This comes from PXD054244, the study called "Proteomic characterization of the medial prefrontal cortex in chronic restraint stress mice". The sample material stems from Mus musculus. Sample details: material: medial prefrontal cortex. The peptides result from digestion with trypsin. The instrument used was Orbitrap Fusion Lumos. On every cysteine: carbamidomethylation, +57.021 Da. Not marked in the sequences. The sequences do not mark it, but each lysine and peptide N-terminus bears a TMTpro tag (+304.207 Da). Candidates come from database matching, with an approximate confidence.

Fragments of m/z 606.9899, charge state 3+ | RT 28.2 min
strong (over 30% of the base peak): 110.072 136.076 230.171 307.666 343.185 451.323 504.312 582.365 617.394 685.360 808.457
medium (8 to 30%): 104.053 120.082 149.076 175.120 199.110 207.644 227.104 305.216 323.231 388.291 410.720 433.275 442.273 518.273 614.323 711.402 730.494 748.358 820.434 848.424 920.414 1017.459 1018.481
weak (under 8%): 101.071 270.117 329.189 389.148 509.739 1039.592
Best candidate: HGDAYYPEMK - good, 90%
Elemental formula: C70[13C]14H125N15[15N]4O23S | Calculated mass: 1817.9268 Da | Share of listed intensity explained: 64% | Backbone bonds with an ion: 8 of 9 | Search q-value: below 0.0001 | Taxon: Mus musculus | Order taken from the database: G2-D3
Fragment annotation: 104.05 (Imm-M); 110.07 (Imm-H); 136.08 (Imm-Y); 199.11 (int(PE-28)); 227.10 (int(PE)); 305.22 (cleaved tag); 307.67 (b3(2+)); 343.19 (b4(2+)); 442.27 (b1); 451.32 (y1); 582.37 (y2); 614.32 (b3); 685.36 (b4); 711.40 (y3); 808.46 (y4); 820.43 (a5); 848.42 (b5)
Likely co-fragmented peptide: QALIAPGDTESQQR, charge 3, m/z 606.66; its peaks: 175.12 (y1); 504.31 (b2); 518.27 (y4); 617.39 (b3); 748.36 (y6); 920.41 (y8); 1017.46 (y9)